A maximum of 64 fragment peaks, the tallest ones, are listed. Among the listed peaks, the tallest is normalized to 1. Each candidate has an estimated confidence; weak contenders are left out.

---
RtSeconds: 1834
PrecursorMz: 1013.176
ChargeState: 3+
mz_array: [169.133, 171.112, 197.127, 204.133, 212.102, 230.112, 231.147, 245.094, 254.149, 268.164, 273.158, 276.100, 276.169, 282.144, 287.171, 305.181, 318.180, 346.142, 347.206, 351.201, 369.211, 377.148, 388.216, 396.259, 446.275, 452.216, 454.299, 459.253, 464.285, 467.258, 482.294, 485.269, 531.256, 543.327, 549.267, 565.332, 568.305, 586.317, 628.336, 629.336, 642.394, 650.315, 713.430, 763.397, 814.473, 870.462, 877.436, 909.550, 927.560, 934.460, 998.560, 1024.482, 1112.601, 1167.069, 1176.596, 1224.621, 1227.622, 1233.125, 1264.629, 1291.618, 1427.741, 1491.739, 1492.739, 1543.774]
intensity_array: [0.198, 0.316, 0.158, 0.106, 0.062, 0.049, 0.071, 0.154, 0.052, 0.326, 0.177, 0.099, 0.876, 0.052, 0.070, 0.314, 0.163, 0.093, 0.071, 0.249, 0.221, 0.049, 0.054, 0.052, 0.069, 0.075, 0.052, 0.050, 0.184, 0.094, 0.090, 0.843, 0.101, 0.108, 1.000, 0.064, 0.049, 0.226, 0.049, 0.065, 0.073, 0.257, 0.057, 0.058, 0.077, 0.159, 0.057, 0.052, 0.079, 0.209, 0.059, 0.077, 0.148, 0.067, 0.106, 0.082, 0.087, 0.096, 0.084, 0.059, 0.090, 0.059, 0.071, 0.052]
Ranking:
  VAFKPVATIM[Oxidation]QTQDSLDNKGNITPM[Oxidation]TGK (99%)
Modifications: oxidation on M10 and oxidation on M25
Molecular formula: C130H217N35O44S2
Monoisotopic mass: 3036.5260 Da
Share of listed intensity explained: 67%
Cleavages seen: 19 of 27
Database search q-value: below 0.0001
Observed mass: 3036.506 Da
Order taken from the database: V1-A2, M10-D14, S15-L16, N18-K19, G27-K28
Peak assignments: y2 = 204.133, y3 = 305.181, y4 = 452.216, y5 = 549.267, y6 = 650.315, y7 = 763.397, y8 = 877.436, y9 = 934.460, y11 = 1176.596, y12 = 1291.618, y14 = 1491.739, b2 = 171.112, b3 = 318.180, b4 = 446.275, b5 = 543.327, b6 = 642.394, b7 = 713.430, b8 = 814.473, b9 = 927.560, b9 2+ = 464.285, y3-H2O = 287.171, y4-CH4SO = 388.216, y5-CH4SO = 485.269, y5-H2O = 531.256, y6-CH4SO = 586.317, y9-CH4SO = 870.462, y10-CH4SO = 998.560, y11-CH4SO = 1112.601, y12-CH4SO = 1227.622, y14-CH4SO = 1427.741, b9-H2O = 909.550, internal PVA = 268.164, internal TPM[Oxidation] = 346.142, internal AFK = 347.206, internal PVAT = 369.211, internal M[Oxidation]QT = 377.148, internal KPVA = 396.259, internal PVATI = 482.294, y14 M+1 = 1492.739

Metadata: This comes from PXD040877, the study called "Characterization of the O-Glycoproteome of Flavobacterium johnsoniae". Organism: Flavobacterium johnsoniae UW101. Conditions of this sample: strain: UW101; material: soluble fraction; extract: SDS-PAGE gel bands, trypsin digest. Proteins were cut into peptides with trypsin. Analysis was carried out on Orbitrap Fusion Lumos.